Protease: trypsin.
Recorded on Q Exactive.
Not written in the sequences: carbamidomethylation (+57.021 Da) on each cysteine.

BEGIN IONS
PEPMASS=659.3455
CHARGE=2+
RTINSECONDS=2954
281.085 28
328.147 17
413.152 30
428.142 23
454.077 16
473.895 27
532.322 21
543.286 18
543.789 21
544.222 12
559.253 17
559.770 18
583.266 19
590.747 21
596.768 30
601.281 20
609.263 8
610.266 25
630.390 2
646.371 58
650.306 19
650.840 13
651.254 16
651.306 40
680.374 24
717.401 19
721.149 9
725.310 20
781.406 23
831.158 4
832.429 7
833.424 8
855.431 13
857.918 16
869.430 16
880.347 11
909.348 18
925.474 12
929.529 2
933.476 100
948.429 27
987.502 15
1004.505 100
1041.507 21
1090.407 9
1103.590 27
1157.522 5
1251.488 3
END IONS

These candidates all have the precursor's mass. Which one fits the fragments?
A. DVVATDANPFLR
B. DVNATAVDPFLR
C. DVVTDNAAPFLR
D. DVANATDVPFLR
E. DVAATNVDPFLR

A, which is DVVATDANPFLR.

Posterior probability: 0.99
Peak annotations: 933.476 -> y8+, 1004.505 -> y9+, 646.371 -> y5+, 1103.590 -> y10+, 532.322 -> y4+, 543.789 -> y10-H2O++ iso1, 601.281 -> b6+, 583.266 -> b6-H2O+, 717.401 -> y6+, 543.286 -> y10-H2O++, 832.429 -> y7+